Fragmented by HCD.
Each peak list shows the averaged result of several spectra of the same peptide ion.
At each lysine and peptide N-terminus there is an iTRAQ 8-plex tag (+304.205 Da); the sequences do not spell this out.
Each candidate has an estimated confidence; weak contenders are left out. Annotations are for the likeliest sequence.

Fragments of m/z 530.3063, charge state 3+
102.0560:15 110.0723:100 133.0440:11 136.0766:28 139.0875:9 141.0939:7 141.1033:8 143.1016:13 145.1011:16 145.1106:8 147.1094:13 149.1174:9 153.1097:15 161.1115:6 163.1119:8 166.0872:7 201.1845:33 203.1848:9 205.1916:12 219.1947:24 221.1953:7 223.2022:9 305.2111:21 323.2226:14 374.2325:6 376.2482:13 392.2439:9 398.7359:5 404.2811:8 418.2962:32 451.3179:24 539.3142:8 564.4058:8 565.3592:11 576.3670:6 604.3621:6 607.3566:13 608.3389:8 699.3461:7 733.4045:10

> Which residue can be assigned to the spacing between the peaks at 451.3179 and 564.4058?
The match is leucine or isoleucine (L/I): gap 113.0879, residue mass 113.0841.

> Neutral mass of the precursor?
Using (m/z − 1.00728) × 3, the mass is 1587.897 Da.

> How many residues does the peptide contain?
8 amino acid residues.

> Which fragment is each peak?
451.3179: y1, 564.4058: y2, 418.2962: b1, 604.3621: b3, 733.4045: b4, 576.3670: a3, 102.0560: imm(E), 136.0766: imm(Y), 305.2111: intact tag

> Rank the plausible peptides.
IGEEYELK
ID confidence: 99%
Alternatives: none